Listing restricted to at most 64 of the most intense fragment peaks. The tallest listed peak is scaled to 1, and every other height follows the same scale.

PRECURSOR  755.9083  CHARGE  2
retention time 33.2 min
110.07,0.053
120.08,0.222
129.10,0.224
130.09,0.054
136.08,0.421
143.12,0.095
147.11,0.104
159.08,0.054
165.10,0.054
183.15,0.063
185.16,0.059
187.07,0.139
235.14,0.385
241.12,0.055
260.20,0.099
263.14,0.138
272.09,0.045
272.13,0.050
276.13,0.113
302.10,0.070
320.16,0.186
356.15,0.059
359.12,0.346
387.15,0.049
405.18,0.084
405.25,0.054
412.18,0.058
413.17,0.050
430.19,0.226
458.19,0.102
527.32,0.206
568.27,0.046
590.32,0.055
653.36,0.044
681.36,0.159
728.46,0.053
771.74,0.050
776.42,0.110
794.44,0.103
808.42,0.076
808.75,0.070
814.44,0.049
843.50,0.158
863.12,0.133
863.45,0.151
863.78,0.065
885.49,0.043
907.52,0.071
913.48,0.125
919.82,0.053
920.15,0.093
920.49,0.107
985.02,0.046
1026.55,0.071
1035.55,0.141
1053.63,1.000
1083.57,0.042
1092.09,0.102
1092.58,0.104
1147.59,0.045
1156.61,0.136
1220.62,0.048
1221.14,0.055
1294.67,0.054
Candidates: {"DADGVPIDGANIIIK": "99%"}
Molecular formula: C66H111N17O23 | Calculated monoisotopic mass: 1509.8039 Da | Precursor error: -1.2 ppm | Share of listed intensity explained: 39% | Backbone bonds with an ion: 8 of 14 | Protein match: TonB-dependent receptor plug (Celly_0703, F0RBS1) | Organism: Cellulophaga lytica | Precursor neutral mass: 1509.802 Da | Residues whose order the peaks leave open: D1-A2, P6-I7, G9-I13
Ion assignments:
110.07,0.053 "unassigned"
120.08,0.222 "unassigned"
129.10,0.224 "y1-H2O"
130.09,0.054 "y1-NH3"
136.08,0.421 "unassigned"
143.12,0.095 "unassigned"
147.11,0.104 "y1"
159.08,0.054 "a2"
165.10,0.054 "unassigned"
183.15,0.063 "unassigned"
185.16,0.059 "unassigned"
187.07,0.139 "b2"
235.14,0.385 "unassigned"
241.12,0.055 "unassigned"
260.20,0.099 "y2"
263.14,0.138 "unassigned"
272.09,0.045 "unassigned"
272.13,0.050 "int. DGV"
276.13,0.113 "unassigned"
302.10,0.070 "b3"
320.16,0.186 "unassigned"
356.15,0.059 "unassigned"
359.12,0.346 "b4"
387.15,0.049 "unassigned"
405.18,0.084 "unassigned"
405.25,0.054 "unassigned"
412.18,0.058 "unassigned"
413.17,0.050 "unassigned"
430.19,0.226 "a5"
458.19,0.102 "b5"
527.32,0.206 "y10++"
568.27,0.046 "int. PIDGAN"
590.32,0.055 "unassigned"
653.36,0.044 "unassigned"
681.36,0.159 "unassigned"
728.46,0.053 "y7"
771.74,0.050 "unassigned"
776.42,0.110 "unassigned"
794.44,0.103 "unassigned"
808.42,0.076 "unassigned"
808.75,0.070 "unassigned"
814.44,0.049 "unassigned"
843.50,0.158 "y8"
863.12,0.133 "unassigned"
863.45,0.151 "unassigned"
863.78,0.065 "unassigned"
885.49,0.043 "unassigned"
907.52,0.071 "unassigned"
913.48,0.125 "unassigned"
919.82,0.053 "unassigned"
920.15,0.093 "unassigned"
920.49,0.107 "unassigned"
985.02,0.046 "unassigned"
1026.55,0.071 "unassigned"
1035.55,0.141 "unassigned"
1053.63,1.000 "y10"
1083.57,0.042 "unassigned"
1092.09,0.102 "unassigned"
1092.58,0.104 "unassigned"
1147.59,0.045 "unassigned"
1156.61,0.136 "unassigned"
1220.62,0.048 "unassigned"
1221.14,0.055 "unassigned"
1294.67,0.054 "unassigned"

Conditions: The study covers Cellulophaga lytica and Pseudosulfitobacter pseudonitzschiae. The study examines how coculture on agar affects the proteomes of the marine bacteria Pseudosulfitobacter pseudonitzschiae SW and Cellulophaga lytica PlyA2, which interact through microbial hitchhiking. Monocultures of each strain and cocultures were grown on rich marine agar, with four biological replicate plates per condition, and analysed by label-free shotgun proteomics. Experimental condition: material: cells from agar colonies; medium: RMAR agar (1.2% agar). Peptides were generated by digestion with trypsin. Tandem mass spectra were obtained on Orbitrap Exploris 480 by means of HCD fragmentation.